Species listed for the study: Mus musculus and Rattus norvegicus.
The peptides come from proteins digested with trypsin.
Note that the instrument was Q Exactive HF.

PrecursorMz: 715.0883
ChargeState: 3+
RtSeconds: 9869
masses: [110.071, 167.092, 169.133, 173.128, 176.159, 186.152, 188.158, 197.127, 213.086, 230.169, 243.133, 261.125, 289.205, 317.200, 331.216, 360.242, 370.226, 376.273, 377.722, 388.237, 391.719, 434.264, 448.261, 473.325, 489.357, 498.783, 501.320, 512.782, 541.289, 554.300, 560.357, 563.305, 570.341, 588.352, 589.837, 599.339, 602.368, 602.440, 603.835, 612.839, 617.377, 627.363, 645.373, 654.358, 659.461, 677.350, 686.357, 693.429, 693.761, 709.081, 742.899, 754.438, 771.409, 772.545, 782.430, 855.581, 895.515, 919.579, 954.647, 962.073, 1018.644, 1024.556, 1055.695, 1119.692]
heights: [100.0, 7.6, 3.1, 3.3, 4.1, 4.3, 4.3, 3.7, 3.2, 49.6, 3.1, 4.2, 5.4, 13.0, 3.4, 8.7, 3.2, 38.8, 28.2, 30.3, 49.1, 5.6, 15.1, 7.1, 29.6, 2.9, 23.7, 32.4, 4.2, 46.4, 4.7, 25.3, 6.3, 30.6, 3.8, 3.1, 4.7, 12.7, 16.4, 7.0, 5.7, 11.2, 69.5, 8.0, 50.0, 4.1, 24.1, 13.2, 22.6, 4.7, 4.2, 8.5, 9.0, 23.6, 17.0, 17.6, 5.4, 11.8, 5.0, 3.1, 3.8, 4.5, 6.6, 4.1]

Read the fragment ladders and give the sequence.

The 3+ precursor at m/z 715.0883 corresponds to a neutral mass of 2142.243 Da.

The y-ion series, read from the C-terminus, with a start of 19.018 (water plus a proton):
y1 376.273: +357.255 = K(+229.16)
y2 489.357: +113.084 = L/I
y3 602.440: +113.083 = L/I
y4 659.461: +57.021 = G
y5 772.545: +113.084 = L/I
y6 919.579: +147.034 = M(+15.99)
y7 1018.644: +99.065 = V
y8 1119.692: +101.048 = T
MH+ - last y ion: 1023.56 = unidentified residues

Starting from a proton (1.007), the b series reads from the N-terminus:
b1 317.200: +316.193 = S with the terminal +229.16
b2 388.237: +71.037 = A
b3 501.320: +113.083 = L/I
b4 588.352: +87.032 = S
b5 645.373: +57.021 = G
b6 782.430: +137.057 = H
b7 895.515: +113.085 = L/I
b8 1024.556: +129.041 = E

Answer: the peptide is [TMT6plex]-SALSGHLETVM[Oxidation]LGLLK[TMT6plex], with calculated mass 2142.249 Da. Note that the steps do not separate L from I.

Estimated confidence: 0.99
Assignments:
110.071	H immonium
230.169	cleaved tag
243.133	int(LE)
261.125	int(M[Oxidation]L)
289.205	a1+
317.200	b1+
360.242	a2+
370.226	b2-H2O+
376.273	y1+
388.237	b2+
391.719	b6++
448.261	b7++
473.325	a3+
489.357	y2+
501.320	b3+
512.782	b8++
554.300	b9-H2O++
560.357	y8++
563.305	b9++
570.341	b4-H2O+
588.352	b4+
602.440	y3+
603.835	b10-H2O++
612.839	b10++
617.377	a5+
627.363	b5-H2O+
645.373	b5+
659.461	y4+
677.350	b11-H2O++
686.357	b11++
709.081	prec-H2O+++
742.899	b12++
754.438	a6+
771.409	b13++
772.545	y5+
782.430	b6+
855.581	y6-CH4SO+
895.515	b7+
919.579	y6+
954.647	y7-CH4SO+
1018.644	y7+
1024.556	b8+
1055.695	y8-CH4SO+
1119.692	y8+